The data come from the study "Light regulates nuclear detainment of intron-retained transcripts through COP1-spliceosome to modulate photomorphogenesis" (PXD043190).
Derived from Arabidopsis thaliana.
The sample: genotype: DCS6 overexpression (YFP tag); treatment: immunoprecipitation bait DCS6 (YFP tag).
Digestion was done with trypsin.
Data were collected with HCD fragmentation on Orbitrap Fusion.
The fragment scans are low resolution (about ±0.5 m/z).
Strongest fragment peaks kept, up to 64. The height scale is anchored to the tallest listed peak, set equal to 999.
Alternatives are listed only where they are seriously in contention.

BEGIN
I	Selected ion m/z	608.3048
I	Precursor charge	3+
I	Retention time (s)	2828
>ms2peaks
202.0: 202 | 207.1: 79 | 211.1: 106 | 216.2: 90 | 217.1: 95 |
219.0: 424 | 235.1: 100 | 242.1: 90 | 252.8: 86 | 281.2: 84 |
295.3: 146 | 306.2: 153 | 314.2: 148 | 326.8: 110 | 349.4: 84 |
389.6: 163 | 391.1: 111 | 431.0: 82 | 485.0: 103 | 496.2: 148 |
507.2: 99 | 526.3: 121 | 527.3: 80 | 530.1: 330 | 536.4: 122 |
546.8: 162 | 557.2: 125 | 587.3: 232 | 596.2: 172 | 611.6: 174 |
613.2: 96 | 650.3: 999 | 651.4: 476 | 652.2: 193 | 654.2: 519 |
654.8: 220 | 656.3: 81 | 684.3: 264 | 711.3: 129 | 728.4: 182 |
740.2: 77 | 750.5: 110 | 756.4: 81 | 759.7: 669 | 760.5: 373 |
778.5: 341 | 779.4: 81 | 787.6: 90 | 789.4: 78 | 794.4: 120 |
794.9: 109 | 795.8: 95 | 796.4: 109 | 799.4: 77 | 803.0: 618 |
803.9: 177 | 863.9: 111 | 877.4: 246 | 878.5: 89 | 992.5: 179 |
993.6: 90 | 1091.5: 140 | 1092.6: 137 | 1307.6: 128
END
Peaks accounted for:
219.0,b2
306.2,b3
496.2,y4
587.3,b11^2
650.3,y6
651.4,y6 M+1
654.2,y12^2
711.3,y13^2
759.7,y14^2
778.5,y7
779.4,y7 M+1
803.0,y15^2
877.4,y8
878.5,y8 M+1
992.5,y9
993.6,y9 M+1
1091.5,y10
1307.6,y12
Assignment: AM(+15.99)SPISEVDVKPGFSSR, high
Modifications: oxidation on M2; Chemical formula: C78H127N21O27S; Error: -0.3 ppm; Intensity explained: 48%; Bond coverage: 10 of 16; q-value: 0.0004; Neutral mass: 1821.893 Da; Order taken from the database: A1-M2, S6-E7, P12-G13, F14-R17